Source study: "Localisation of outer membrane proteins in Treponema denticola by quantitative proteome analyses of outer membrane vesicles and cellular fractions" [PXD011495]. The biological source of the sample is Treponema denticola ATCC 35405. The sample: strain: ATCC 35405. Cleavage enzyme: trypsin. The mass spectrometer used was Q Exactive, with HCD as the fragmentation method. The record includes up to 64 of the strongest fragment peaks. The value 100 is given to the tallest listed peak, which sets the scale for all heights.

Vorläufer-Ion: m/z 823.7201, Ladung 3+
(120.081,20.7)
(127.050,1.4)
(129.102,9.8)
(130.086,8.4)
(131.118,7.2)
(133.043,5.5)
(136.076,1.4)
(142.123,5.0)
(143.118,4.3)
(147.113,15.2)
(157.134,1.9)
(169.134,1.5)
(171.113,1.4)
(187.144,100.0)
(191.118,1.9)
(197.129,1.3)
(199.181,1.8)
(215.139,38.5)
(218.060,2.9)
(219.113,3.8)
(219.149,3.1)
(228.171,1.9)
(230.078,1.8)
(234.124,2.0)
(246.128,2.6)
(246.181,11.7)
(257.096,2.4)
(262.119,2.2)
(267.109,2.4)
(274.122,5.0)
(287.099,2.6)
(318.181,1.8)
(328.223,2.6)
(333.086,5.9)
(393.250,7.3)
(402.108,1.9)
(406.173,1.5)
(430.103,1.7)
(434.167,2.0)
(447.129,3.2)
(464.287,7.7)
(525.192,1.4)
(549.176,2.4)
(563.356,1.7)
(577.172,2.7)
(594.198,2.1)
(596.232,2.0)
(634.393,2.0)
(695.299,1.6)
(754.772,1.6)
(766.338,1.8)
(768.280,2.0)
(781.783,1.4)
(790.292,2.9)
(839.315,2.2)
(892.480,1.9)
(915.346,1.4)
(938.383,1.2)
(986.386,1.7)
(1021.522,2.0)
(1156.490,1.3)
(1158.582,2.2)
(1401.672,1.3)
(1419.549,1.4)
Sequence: TIIC[+57.0215]GDNFFNEHEEEAVAFVK - very strong, 99%
Elemental formula: C110H161N27O36S | Calculated mass: 2468.1318 Da | Intensity explained: 83% | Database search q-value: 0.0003 | Protein match: Glycine reductase complex selenoprotein GrdB2 (grdB-2, Q73KU8) | Position in protein: 52-72 | Observed mass: 2468.138 Da | Order not shown by the fragments: T1-I2, C4-F9, N10-E11
Assignments: y1 at 147.113; y2 at 246.181; y3 at 393.250; y3²⁺ at 197.129; y4 at 464.287; y5 at 563.356; y6 at 634.393; y8 at 892.480; y9 at 1021.522; y10 at 1158.582; y12 at 1401.672; b2 at 215.139; b3 at 328.223; y1-H2O at 129.102; y1-NH3 at 130.086; y2-H2O at 228.171; a2 at 187.144; internal AV-CO at 143.118; internal AV at 171.113; internal AF-CO at 191.118; internal C[+57.0215]G at 218.060; internal AF at 219.113; internal DN at 230.078; internal NF-CO at 234.124; internal IC[+57.0215]-CO at 246.128; internal NF at 262.119; internal EH at 267.109; internal IC[+57.0215] at 274.122; internal GDN at 287.099; internal VAF at 318.181; internal C[+57.0215]GD at 333.086; internal GDNF at 434.167; internal C[+57.0215]GDN at 447.129; internal EHEE at 525.192; F immonium at 120.081; C(cam) immonium at 133.043